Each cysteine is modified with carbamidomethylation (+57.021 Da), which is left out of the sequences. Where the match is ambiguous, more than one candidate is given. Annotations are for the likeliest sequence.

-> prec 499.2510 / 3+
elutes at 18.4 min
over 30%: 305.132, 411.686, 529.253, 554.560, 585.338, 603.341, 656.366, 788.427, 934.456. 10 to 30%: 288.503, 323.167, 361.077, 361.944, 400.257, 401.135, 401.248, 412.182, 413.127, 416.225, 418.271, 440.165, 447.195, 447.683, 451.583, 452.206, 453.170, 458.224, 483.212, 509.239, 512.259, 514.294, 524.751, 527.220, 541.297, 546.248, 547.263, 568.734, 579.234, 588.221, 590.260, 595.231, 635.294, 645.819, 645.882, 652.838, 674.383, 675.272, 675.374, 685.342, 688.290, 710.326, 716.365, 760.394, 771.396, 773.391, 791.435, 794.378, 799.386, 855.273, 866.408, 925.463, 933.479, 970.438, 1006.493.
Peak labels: 418.271 = y4 | 603.341 = y6 | 674.383 = y7 | 788.427 = y8 | 400.257 = y4-H2O | 585.338 = y6-H2O | 656.366 = y7-H2O | 771.396 = y8-NH3 | 933.479 = y9-H2O | 934.456 = y9-NH3 | 645.819 = y13-NH3^2+
Call: STGDIAYNANASAIK - highly likely, 90%
Modifications: none
Theoretical neutral mass: 1494.7314 Da
Precursor error: -0.2 ppm
Bond coverage: 4 of 14
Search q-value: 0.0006

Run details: Sampled organism(s): Mycobacterium phage Bxb1. Highly purified mycobacteriophage Bxb1 particles were digested to identify the proteins associated with the phage particle. A single run of purified phage particles was analysed. Sample details: material: purified phage particles; extract: SDS lysate, S-trap tryptic digest. Proteins were digested with trypsin. The experiment used timsTOF Pro 2 as its mass spectrometer.